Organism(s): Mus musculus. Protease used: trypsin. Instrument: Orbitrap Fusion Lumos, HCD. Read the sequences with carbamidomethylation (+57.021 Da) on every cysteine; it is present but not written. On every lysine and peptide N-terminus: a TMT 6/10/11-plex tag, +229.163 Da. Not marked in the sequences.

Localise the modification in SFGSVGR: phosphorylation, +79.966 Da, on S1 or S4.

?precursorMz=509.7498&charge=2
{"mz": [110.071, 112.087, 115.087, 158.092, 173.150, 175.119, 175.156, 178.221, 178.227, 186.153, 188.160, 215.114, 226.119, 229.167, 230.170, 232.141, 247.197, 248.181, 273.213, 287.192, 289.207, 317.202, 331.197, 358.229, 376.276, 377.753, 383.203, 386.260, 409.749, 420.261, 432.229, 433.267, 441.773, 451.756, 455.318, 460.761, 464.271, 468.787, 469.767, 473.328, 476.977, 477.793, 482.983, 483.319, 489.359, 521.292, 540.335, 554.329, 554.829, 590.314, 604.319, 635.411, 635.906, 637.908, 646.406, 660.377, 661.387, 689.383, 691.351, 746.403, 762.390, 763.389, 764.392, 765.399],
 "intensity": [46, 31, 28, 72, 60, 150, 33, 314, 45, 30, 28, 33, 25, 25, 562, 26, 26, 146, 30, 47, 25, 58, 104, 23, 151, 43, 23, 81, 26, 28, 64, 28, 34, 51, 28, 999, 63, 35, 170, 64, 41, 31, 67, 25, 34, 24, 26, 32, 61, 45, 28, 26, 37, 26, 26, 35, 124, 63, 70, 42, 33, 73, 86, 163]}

The modified site is S4, giving SFGS[Phospho]VGR. A modification at S4 accounts for b1+ at 317.202, b2+ at 464.271 and b3+ at 521.292, whereas one at S1 does not.

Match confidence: confident, 99%
Peak labels: 175.119: y1+, 232.141: y2+, 317.202: b1+, 464.271: b2+, 521.292: b3+, 158.092: y1-NH3+, 215.114: y2-NH3+, 604.319: y6-H3PO4+, 590.314: b4-H3PO4+, 689.383: b5-H3PO4+, 746.403: b6-H3PO4+, 289.207: a1+, 460.761: precursor-H3PO4++, 112.087: R-NH3 immonium, 230.170: intact tag